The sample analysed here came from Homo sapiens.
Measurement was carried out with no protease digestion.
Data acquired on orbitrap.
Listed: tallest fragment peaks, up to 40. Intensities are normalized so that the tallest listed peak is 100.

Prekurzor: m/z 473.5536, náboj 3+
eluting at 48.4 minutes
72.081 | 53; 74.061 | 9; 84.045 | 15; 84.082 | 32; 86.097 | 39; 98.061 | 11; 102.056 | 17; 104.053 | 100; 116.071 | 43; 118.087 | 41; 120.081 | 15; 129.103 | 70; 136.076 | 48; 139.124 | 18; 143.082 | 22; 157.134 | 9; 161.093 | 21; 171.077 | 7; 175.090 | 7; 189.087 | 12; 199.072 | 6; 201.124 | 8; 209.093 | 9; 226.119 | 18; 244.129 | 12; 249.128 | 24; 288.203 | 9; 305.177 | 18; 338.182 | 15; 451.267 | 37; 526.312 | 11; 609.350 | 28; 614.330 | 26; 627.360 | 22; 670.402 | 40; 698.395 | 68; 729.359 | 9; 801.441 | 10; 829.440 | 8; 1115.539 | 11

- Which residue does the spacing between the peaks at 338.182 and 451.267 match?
  The spacing of 113.085 matches leucine or isoleucine (L/I), whose residue mass is 113.084.

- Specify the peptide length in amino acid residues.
  Its length is 11 residues.

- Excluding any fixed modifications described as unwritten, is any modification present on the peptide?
  Negative.

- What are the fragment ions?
  immonium Y: 136.076
immonium L/I: 86.097
y3: 451.267
immonium K-NH3: 84.082
y4: 614.330
a2: 161.093
immonium E: 102.056
y2: 338.182
immonium E-H2O: 84.045
b2: 189.087
y8: 1115.539
immonium T: 74.061
y5: 729.359
b2-H2O: 171.077

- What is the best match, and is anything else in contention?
  STDKEEDYIRY - 0.99

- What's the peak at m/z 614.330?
  Peak m/z 614.330 -> y4: the last 4 residues (YIRY), charge 1+.

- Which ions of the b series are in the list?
  b2.